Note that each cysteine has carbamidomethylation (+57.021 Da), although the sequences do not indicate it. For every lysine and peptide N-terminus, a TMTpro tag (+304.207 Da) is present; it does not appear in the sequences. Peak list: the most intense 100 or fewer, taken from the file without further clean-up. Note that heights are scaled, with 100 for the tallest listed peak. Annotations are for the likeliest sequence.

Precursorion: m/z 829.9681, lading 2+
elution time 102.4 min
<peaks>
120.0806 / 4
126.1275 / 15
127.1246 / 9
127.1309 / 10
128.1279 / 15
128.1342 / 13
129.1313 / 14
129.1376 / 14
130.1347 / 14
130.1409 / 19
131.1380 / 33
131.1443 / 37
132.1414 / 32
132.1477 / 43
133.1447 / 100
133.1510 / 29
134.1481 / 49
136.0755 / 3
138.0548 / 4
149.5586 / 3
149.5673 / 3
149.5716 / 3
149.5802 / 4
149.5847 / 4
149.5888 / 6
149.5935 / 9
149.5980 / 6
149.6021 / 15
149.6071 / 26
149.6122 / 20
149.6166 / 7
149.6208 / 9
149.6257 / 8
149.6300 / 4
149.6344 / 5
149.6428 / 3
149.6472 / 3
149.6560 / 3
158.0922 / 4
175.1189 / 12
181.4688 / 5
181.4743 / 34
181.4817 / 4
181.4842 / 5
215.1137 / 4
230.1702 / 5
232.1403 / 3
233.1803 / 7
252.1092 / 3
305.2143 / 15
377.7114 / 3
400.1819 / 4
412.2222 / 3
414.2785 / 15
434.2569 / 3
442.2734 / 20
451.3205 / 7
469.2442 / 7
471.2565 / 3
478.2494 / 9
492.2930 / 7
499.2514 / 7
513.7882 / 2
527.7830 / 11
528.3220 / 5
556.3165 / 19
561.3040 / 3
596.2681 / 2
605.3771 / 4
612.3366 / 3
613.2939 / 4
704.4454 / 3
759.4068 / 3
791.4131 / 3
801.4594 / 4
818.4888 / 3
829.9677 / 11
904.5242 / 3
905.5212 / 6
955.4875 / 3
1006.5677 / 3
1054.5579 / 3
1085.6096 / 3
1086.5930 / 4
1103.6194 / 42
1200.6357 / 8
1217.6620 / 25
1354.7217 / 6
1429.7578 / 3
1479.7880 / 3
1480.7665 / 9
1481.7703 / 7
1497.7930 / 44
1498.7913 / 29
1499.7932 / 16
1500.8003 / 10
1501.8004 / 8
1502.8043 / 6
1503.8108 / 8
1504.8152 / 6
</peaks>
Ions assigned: 120.0806 (immonium F), 126.1275 (tag reporter), 127.1246 (tag reporter), 127.1309 (tag reporter), 128.1279 (tag reporter), 128.1342 (tag reporter), 129.1313 (tag reporter), 129.1376 (tag reporter), 130.1347 (tag reporter), 130.1409 (tag reporter), 131.1380 (tag reporter), 131.1443 (tag reporter), 132.1414 (tag reporter), 132.1477 (tag reporter), 133.1447 (tag reporter), 133.1510 (tag reporter), 134.1481 (tag reporter), 158.0922 (y1-NH3), 175.1189 (y1), 215.1137 (y2-NH3), 232.1403 (y2), 305.2143 (cleaved tag), 400.1819 (int(NPTS)), 414.2785 (a1), 442.2734 (b1), 469.2442 (b6-H2O^2), 478.2494 (b6^2), 492.2930 (y4), 499.2514 (int(PTSNV)), 527.7830 (b7^2), 528.3220 (a2), 556.3165 (b2), 605.3771 (y5), 612.3366 (int(PTSNVL)), 704.4454 (y6), 801.4594 (y7-NH3), 818.4888 (y7), 829.9677 (p^2), 905.5212 (y8), 955.4875 (b6), 1006.5677 (y9), 1054.5579 (b7), 1085.6096 (y10-H2O), 1086.5930 (y10-NH3), 1103.6194 (y10), 1200.6357 (y11-NH3), 1217.6620 (y11)
Peptide call: HNPTSNVLFLGR, very high
Molecular formula: C68[13C]7H120N20[15N]2O20
Theoretical neutral mass: 1657.9225 Da
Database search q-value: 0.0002
Species: Mus musculus

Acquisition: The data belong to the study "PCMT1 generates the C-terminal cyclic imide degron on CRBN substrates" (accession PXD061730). The study's record names Homo sapiens and Mus musculus. The study tests whether the enzyme PCMT1 forms the C-terminal cyclic imide degron recognised by cereblon (CRBN), and how PCMT1 and CRBN regulate substrates such as GLUL and PPA1. The deposited runs are high-pH fractions of one TMT-multiplexed proteome of hippocampus from wild-type and Crbn knockout mice, with 4 mice per genotype. The sample: run type: fraction series; material: hippocampus; tmt channels: wild type and Crbn knockout mice (4 each); fraction: 4. The proteins underwent trypsin digestion. The instrument in this experiment was Orbitrap Eclipse; ions were fragmented by HCD.